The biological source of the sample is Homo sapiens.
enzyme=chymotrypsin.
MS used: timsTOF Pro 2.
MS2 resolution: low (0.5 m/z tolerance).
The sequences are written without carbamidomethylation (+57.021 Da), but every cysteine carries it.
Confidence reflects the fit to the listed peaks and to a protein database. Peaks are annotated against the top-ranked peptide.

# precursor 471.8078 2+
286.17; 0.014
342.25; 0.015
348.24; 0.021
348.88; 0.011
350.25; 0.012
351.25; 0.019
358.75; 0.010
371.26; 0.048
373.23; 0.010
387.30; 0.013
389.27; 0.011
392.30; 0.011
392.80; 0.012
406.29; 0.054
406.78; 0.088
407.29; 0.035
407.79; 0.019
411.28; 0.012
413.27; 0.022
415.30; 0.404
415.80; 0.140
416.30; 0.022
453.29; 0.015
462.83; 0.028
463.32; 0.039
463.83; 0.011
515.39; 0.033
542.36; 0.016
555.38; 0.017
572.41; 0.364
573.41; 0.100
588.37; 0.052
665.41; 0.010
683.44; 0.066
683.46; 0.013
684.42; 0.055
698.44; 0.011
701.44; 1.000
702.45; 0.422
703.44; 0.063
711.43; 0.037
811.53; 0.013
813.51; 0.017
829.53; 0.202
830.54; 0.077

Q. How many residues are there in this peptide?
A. Length: 8 residues.

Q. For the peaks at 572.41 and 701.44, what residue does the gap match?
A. Observed difference: 129.03. Matching residue: glutamate (E). Residue mass: 129.04.

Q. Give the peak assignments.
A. 371.26 b3; 415.30 y7^2+; 462.83 p-18^2+; 515.39 y4; 572.41 y5; 573.41 y5 M+1; 683.44 y6-18; 701.44 y6; 702.45 y6 M+1; 829.53 y7; 830.54 y7 M+1

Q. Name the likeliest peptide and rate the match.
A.
  IKEGKRVL (high, 99%)

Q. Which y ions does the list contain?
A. y4, y5, y6 and y7.